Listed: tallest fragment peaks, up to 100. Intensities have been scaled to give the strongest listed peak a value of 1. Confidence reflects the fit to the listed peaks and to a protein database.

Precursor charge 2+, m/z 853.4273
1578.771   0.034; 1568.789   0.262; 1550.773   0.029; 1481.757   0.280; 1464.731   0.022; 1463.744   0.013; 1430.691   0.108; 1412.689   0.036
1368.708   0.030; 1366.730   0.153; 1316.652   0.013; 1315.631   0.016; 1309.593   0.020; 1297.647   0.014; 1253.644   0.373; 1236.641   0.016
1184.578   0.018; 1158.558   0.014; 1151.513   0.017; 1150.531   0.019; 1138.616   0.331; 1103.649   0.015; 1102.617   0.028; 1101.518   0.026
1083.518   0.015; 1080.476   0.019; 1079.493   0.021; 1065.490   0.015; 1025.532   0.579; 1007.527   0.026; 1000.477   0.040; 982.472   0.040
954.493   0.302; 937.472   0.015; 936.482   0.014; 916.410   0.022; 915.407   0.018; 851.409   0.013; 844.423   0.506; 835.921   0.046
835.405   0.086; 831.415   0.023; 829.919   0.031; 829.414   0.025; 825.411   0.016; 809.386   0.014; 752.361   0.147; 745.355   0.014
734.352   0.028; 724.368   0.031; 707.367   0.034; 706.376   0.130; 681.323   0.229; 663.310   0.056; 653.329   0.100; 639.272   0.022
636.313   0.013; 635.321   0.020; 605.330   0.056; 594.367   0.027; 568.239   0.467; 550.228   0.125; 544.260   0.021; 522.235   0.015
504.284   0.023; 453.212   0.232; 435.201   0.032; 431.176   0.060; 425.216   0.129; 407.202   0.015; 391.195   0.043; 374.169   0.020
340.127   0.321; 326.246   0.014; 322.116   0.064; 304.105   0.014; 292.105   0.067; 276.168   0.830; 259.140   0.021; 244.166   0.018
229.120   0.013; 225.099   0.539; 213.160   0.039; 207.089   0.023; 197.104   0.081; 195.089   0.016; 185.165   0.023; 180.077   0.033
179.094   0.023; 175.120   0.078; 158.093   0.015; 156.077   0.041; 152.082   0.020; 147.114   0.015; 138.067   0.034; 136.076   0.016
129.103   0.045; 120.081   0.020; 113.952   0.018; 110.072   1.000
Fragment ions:
* 110.072 = immonium H
* 120.081 = immonium F
* 158.093 = y(1)-NH3+
* 175.120 = y(1)+
* 197.104 = a(2)+
* 207.089 = b(2)-H2O+
* 225.099 = b(2)+
* 229.120 = DI internal
* 259.140 = y(2)-NH3+
* 276.168 = y(2)+
* 322.116 = b(3)-H2O+
* 340.127 = b(3)+
* 374.169 = y(3)-NH3+
* 391.195 = y(3)+
* 425.216 = a(4)+
* 431.176 = SDID internal
* 435.201 = b(4)-H2O+
* 453.212 = b(4)+
* 504.284 = y(4)+
* 550.228 = b(5)-H2O+
* 568.239 = b(5)+
* 605.330 = y(5)+
* 653.329 = a(6)+
* 663.310 = b(6)-H2O+
* 681.323 = b(6)+
* 706.376 = y(6)+
* 724.368 = a(7)+
* 734.352 = b(7)-H2O+
* 752.361 = b(7)+
* 835.405 = b(8)-H2O+
* 844.423 = prec-H2O++
* 936.482 = y(8)-H2O+
* 937.472 = y(8)-NH3+
* 954.493 = y(8)+
* 982.472 = b(9)-H2O+
* 1000.477 = b(9)+
* 1007.527 = y(9)-H2O+
* 1025.532 = y(9)+
* 1083.518 = b(10)-H2O+
* 1101.518 = b(10)+
* 1138.616 = y(10)+
* 1253.644 = y(11)+
* 1297.647 = b(12)-H2O+
* 1366.730 = y(12)+
* 1430.691 = b(13)+
* 1463.744 = y(13)-H2O+
* 1464.731 = y(13)-NH3+
* 1481.757 = y(13)+
* 1550.773 = y(14)-H2O+
* 1568.789 = y(14)+
First choice: HSDIDIATFTTLDTR 0.99
Molecular formula: C73H116N20O27; Monoisotopic mass: 1704.8319 Da; Mass error: +4.8 ppm; Matched intensity: 88%; Bond coverage: 13 of 14; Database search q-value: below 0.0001; Order not shown by the fragments: T8-F9

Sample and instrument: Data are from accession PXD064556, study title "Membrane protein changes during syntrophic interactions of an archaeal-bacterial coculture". Organisms in this study: Nitratidesulfovibrio vulgaris str. Hildenborough and Methanococcus maripaludis S2. Recorded for this sample: material: whole cells; medium: CCMA medium, anaerobic, 37 °C; time: stationary phase. Protein cleavage by trypsin. Recorded with HCD fragmentation (instrument: Orbitrap Exploris 480).